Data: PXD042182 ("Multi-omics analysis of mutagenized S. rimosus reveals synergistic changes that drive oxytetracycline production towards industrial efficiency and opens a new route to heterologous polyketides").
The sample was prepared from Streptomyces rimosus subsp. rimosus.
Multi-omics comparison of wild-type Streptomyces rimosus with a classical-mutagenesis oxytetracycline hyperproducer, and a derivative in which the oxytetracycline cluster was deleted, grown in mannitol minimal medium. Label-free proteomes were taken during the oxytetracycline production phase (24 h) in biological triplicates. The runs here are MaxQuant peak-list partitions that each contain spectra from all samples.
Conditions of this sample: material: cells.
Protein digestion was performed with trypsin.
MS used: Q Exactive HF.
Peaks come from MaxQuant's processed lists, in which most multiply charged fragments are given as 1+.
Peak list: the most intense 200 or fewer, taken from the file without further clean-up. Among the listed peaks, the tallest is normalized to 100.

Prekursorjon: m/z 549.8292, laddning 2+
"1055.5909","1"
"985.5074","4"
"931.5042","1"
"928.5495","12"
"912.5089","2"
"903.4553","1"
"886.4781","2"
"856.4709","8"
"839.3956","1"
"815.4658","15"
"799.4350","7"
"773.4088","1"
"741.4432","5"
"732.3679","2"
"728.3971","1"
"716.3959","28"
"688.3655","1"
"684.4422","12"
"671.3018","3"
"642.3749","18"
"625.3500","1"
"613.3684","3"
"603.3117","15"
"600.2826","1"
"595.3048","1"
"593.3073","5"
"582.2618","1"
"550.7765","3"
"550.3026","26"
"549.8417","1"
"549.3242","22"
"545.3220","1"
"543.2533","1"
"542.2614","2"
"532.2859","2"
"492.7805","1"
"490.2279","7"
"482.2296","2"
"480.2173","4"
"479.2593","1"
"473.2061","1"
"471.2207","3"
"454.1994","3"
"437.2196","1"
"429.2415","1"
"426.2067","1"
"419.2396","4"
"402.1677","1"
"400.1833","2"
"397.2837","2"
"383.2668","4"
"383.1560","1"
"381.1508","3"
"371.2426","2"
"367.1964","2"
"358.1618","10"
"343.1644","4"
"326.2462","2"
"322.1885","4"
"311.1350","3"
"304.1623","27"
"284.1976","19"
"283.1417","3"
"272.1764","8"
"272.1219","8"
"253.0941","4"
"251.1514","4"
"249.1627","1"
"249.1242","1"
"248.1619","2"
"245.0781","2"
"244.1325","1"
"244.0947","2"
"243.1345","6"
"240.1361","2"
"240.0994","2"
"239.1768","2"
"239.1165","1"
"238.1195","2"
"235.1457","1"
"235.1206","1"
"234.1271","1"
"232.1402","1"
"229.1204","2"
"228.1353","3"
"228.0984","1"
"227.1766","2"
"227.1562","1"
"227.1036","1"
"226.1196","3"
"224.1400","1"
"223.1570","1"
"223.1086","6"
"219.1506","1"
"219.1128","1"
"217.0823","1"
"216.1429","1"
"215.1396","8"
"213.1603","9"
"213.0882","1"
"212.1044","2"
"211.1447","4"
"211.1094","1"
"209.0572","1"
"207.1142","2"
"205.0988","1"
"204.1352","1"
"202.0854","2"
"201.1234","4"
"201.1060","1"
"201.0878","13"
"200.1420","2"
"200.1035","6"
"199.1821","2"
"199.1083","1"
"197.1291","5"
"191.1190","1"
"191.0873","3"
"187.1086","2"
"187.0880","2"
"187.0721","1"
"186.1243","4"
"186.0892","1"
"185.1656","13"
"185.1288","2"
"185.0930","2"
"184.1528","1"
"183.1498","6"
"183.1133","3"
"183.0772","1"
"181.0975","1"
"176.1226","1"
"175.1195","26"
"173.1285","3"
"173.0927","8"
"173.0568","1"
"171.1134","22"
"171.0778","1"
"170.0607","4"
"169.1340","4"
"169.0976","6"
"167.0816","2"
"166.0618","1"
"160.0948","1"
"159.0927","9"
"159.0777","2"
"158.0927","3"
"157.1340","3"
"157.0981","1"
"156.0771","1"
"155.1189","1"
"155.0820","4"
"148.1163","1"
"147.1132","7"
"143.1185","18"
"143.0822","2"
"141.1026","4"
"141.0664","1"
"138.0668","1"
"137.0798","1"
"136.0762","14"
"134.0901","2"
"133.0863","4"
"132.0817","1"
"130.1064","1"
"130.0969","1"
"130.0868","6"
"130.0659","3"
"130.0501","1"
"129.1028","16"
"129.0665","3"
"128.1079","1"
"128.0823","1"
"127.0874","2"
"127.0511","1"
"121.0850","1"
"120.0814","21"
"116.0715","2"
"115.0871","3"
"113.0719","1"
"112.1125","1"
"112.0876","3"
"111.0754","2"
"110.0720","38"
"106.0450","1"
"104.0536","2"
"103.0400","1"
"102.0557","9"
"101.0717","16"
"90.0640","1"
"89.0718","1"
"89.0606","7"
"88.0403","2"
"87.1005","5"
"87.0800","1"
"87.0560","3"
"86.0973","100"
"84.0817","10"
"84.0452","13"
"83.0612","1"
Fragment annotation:
y1 +R 175.1195
y2 +E 304.1623
y4 +AD 490.2279
y5 +L 603.3117
y6 +L 716.3959
y7 +V 815.4658
y8 +L 928.5495
b2 +AV 171.1134
b3 +L 284.1976
b4 +V 383.2668
y1-NH3 158.0927
y3-NH3 402.1677
a2 143.1185
LVL internal 326.2462
VLLA internal 397.2837
imm(E-H2O) 84.0452
imm(L/I) 86.0973
imm(D) 88.0403
imm(E) 102.0557
imm(R-NH3) 112.0876
imm(L/I) 13C 87.1005
y1 13C 176.1226
Possible peptides:
- AVLVLLADER [confident]
Modified residues: none | Calculated mass: 1097.6445 Da | Precursor error: -0.6 ppm | Intensity explained: 35% | Cleavages seen: 7 of 9 | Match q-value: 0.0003 | Protein match: peptidyl-tRNA hydrolase (SRIMR7_08650, A0ABY3YW45) | Position in protein: 59-68 | Organism: Streptomyces rimosus | Order not shown by the fragments: A1-V2, A7-D8